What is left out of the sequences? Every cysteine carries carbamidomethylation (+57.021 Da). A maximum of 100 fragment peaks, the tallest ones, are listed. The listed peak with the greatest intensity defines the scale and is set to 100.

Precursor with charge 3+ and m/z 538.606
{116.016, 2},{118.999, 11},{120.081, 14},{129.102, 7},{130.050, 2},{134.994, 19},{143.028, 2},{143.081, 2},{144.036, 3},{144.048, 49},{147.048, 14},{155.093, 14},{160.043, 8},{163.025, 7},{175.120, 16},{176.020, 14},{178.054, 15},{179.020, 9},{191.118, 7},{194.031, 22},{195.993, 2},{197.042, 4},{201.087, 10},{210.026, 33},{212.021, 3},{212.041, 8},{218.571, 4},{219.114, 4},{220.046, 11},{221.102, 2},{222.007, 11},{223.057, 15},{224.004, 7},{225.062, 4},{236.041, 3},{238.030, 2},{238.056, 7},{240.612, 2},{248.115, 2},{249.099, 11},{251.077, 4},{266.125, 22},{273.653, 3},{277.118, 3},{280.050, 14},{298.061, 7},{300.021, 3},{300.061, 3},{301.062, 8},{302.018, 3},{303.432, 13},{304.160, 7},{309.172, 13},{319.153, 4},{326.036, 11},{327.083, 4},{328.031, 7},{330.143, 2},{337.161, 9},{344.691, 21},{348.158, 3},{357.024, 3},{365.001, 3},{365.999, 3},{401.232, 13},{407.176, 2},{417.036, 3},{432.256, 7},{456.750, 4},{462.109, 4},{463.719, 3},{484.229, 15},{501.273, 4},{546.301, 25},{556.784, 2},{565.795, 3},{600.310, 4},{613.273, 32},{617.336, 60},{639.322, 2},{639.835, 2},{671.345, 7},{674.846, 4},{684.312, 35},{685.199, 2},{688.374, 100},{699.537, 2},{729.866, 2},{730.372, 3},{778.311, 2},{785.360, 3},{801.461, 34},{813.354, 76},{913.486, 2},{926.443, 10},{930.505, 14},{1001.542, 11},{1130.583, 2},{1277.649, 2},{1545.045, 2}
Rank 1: HQAFEAEIAANKER
P(correct): 0.99
Modified residues: none
Chemical formula: C69H108N22O23
Calculated monoisotopic mass: 1612.7958 Da
Share of listed intensity explained: 60%
Bond coverage: 12 of 13
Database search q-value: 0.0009
From protein: Spectrin beta chain (Dvir\GJ15641, A0A0Q9WDA0)
Protein positions: 1316-1329
Species: Drosophila virilis
Order not fixed by the main ion series: H1-Q2
Annotated peaks: imm(F) 120.081, AA internal 143.081, y1 175.120, AF-CO internal 191.118, EA internal 201.087, AF internal 219.114, b2-H2O 248.115, b2-NH3 249.099, b2 266.125, y4++ 273.653, FE internal 277.118, y2 304.160, y5++ 309.172, b3-H2O 319.153, AFE-H2O internal 330.143, b3 337.161, y6++ 344.691, AFE internal 348.158, y7++ 401.232, b7++ 407.176, y3 432.256, y8-H2O++ 456.750, b8++ 463.719, b4 484.229, y9++ 501.273, y4 546.301, y10-H2O++ 556.784, y10++ 565.795, y5-NH3 600.310, b5 613.273, y5 617.336, y11++ 639.322, y6-NH3 671.345, y12++ 674.846, b6 684.312, y6 688.374, y13-H2O++ 729.866, y13-NH3++ 730.372, a7 785.360, y7 801.461, b7 813.354, y8-NH3 913.486, b8 926.443, y8 930.505, y9 1001.542, y10 1130.583, y11 1277.649

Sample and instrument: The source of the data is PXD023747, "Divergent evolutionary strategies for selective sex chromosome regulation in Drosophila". Source species: Drosophila virilis. The digesting enzyme was trypsin. Setup: Q Exactive HF, HCD.